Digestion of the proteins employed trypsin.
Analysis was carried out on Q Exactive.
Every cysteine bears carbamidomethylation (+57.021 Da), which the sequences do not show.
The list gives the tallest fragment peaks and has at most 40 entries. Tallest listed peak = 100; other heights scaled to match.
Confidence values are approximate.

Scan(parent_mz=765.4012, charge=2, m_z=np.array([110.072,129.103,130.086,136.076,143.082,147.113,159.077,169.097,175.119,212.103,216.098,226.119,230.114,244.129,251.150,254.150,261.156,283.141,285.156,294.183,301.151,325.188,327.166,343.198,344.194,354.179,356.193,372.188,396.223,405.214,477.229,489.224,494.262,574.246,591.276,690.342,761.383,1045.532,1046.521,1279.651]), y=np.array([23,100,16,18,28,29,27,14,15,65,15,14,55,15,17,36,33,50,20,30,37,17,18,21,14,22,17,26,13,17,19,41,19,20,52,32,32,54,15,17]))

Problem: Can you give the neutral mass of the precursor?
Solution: Using (m/z − 1.00728) × 2, the mass is 1528.788 Da.

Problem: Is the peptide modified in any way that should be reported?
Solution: No, none to report.

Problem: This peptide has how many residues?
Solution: It has 16 residues.

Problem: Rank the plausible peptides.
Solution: AASAALGNLAVNTDNK [confident]

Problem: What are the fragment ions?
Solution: 129.103 is y1-H2O, 130.086 is y1-NH3, 143.082 is b2, 147.113 is y1, 159.077 is internal AS, 212.103 is b3-H2O, 216.098 is internal NT, 230.114 is b3, 244.129 is y2-NH3, 261.156 is y2, 283.141 is b4-H2O, 285.156 is internal LGN, 301.151 is b4, 343.198 is internal SAAL, 344.194 is a5, 354.179 is b5-H2O, 356.193 is internal ALGN, 372.188 is b5, 477.229 is y4, 574.246 is y5-NH3, 591.276 is y5, 690.342 is y6, 761.383 is y7, 1045.532 is y10

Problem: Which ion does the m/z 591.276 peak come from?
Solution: You are looking at y5 at m/z 591.276, which corresponds to the last 5 residues (NTDNK), charge 1+.